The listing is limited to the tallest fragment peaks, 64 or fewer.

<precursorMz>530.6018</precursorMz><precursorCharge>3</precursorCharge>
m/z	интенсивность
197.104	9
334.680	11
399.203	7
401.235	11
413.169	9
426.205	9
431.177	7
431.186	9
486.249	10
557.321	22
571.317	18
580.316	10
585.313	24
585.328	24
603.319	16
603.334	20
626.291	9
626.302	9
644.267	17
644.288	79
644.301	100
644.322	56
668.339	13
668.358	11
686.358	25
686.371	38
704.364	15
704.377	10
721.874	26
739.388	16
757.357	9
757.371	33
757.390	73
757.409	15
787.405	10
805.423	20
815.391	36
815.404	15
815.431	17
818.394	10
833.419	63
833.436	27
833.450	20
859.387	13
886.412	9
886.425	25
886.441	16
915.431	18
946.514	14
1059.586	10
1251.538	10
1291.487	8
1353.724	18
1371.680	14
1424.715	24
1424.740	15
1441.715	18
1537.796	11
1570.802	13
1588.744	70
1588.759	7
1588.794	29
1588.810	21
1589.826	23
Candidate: EFRAVTELGRPDAE
Posterior probability: 0.99
Other contenders: none close
Theoretical neutral mass: 1588.7845 Da; Bonds covered: 7 of 13; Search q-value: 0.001; Protein: HLA class II histocompatibility antigen, DRB1 beta chain (HLA-DRB1, P01911); Residues: 75-88; Precursor neutral mass: 1588.784 Da
Peaks accounted for: y6 at 644.30, y7 at 757.39, b7 at 833.42, b13^2 at 721.87, b12^2 at 686.36, y8 at 886.43, b5-18 at 585.31, a7 at 805.42, b10-18^2 at 571.32, y7-18 at 739.39, b5 at 603.32, b7-18 at 815.40, b13-18 at 1424.74, b8 at 946.51, b12 at 1371.68, b6 at 704.38, b10^2 at 580.32, b4-18 at 486.25, int. GRPD at 426.21, y4-18 at 413.17, y6-18 at 626.29, y4 at 431.18

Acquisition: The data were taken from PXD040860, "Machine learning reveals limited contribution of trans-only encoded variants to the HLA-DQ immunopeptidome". The sample comes from Homo sapiens. Conditions of this sample: run type: fraction series; strain: IHW09023; material: HLA-homozygous B lymphoblastoid cells; medium: RPMI with 15% fetal bovine serum and sodium pyruvate; extract: HLA-DQ-bound peptides (SPVL3 antibody affinity eluate); fraction: RP-HPLC fraction 19. Digestion enzyme: none used. Data were collected on TripleTOF 5600.